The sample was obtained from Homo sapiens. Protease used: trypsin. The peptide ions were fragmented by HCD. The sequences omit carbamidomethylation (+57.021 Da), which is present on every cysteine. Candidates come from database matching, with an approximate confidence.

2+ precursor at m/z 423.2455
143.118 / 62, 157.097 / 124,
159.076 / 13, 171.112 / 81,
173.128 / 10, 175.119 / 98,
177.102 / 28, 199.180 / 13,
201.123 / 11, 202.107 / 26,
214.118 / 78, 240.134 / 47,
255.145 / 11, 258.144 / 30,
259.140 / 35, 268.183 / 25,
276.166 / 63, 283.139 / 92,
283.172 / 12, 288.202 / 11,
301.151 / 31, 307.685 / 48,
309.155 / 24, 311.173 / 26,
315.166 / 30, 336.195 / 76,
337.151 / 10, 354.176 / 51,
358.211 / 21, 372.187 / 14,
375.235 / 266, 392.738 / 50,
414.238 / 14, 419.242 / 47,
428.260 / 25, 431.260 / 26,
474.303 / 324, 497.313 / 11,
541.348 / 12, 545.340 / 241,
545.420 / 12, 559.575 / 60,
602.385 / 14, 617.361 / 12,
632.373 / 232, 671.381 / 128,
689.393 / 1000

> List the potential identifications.
(carb)-LGSAVVTR
Confidence: 99%

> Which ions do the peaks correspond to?
internal AV-CO (143.118), b_1 (157.097), internal SA (159.076), internal AV (171.112), internal VT-CO (173.128), y_1 (175.119), internal VT (201.123), b_2 (214.118), internal SAV-H2O (240.134), internal SAV (258.144), y_2-NH3 (259.140), y_2 (276.166), b_3-H2O (283.139), b_3 (301.151), y_6-H2O++ (307.685), internal GSAV (315.166), y_7-H2O++ (336.195), b_4-H2O (354.176), y_3-NH3 (358.211), b_4 (372.187), y_3 (375.235), precursor-H2O++ (414.238), y_4 (474.303), y_5 (545.340), y_6 (632.373), y_7 (689.393)

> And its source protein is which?
Delta-1-pyrroline-5-carboxylate synthase (ALDH18A1, P54886), residues 77 to 84.

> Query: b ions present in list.
b1, b2, b3 and b4.

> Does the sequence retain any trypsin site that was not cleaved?
Missed cleavages: none.

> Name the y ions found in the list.
y1, y2, y3, y4, y5, y6 and y7.